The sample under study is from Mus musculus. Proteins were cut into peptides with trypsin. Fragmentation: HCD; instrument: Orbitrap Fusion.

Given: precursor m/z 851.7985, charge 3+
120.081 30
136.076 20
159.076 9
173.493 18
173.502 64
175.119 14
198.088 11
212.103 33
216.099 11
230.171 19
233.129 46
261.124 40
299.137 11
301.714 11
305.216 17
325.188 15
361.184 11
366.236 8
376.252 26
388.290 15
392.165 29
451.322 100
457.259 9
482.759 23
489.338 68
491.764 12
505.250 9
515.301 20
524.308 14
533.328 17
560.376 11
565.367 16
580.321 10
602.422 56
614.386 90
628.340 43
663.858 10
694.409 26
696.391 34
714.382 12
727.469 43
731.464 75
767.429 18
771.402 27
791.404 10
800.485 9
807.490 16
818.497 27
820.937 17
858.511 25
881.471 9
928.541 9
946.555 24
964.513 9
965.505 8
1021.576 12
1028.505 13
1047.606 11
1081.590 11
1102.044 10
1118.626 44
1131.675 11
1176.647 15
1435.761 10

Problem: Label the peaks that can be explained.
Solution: 451.32 -> y1 | 614.39 -> y2 | 727.47 -> y3 | 858.51 -> y4 | 1021.58 -> y5 | 1118.63 -> y6 | 376.25 -> b1 | 489.34 -> b2 | 602.42 -> b3 | 731.46 -> b4 | 818.50 -> b5 | 946.56 -> b6 | 1047.61 -> b7 | 1176.65 -> b8 | 1435.76 -> b11 | 800.49 -> b5-H2O | 928.54 -> b6-H2O | 159.08 -> internal TG | 198.09 -> internal SQ-H2O | 216.10 -> internal SQ | 233.13 -> internal PY-CO | 261.12 -> internal PY | 392.17 -> internal PYM | 505.25 -> internal PYML | 136.08 -> imm Y | 305.22 -> cleaved tag

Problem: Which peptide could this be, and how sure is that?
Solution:
#1 (tmtpro)-AIIESQTETGTPYMLYK(tmtpro) (99%)

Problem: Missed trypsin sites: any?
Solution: It has none.

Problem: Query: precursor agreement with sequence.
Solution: The calculated m/z comes out at 851.7971, for an error of +1.7 ppm.

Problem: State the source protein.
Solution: Ribonucleoside-diphosphate reductase large subunit (Rrm1, P07742), residues 392 to 408.

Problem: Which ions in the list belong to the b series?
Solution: b1, b2, b3, b4, b5, b6, b7, b8 and b11.